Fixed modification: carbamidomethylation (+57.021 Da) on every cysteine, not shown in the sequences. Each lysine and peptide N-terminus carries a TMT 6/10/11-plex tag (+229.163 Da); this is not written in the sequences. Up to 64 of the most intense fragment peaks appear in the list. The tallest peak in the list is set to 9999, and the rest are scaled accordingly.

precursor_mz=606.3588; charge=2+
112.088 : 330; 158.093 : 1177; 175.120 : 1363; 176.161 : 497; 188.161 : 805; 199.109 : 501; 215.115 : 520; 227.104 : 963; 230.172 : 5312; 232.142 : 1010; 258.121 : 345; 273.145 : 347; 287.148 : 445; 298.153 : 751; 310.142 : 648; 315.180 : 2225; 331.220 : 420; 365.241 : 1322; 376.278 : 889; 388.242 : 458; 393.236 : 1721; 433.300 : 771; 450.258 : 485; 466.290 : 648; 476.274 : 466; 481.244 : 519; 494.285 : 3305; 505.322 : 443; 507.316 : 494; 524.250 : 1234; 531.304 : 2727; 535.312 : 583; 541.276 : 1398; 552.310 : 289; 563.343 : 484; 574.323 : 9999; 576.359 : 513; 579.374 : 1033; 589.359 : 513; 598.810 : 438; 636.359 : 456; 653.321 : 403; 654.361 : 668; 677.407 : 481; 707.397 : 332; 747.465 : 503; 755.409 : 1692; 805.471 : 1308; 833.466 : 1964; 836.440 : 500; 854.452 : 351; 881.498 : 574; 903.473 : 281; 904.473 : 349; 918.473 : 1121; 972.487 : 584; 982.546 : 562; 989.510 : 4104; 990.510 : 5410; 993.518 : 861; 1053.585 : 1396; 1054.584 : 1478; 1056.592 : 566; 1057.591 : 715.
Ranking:
- TGFTAEK (leaning, 80%)
Measured neutral mass: 1210.703 Da
Annotated peaks: 376.28 -> y1, 505.32 -> y2, 576.36 -> y3, 677.41 -> y4, 881.50 -> y6, 331.22 -> b1, 388.24 -> b2, 535.31 -> b3, 636.36 -> b4, 707.40 -> b5, 836.44 -> b6, 507.32 -> a3, 230.17 -> whole tag

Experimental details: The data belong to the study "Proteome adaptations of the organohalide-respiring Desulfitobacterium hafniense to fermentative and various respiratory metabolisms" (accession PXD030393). Biological source: Desulfitobacterium hafniense DCB-2. Sample details: strain: DCB-2; material: cells; extract: OFF-Gel peptide fraction; fraction: 07. Peptides were generated by digestion with trypsin. Instrument and fragmentation method: Orbitrap Fusion Lumos, HCD.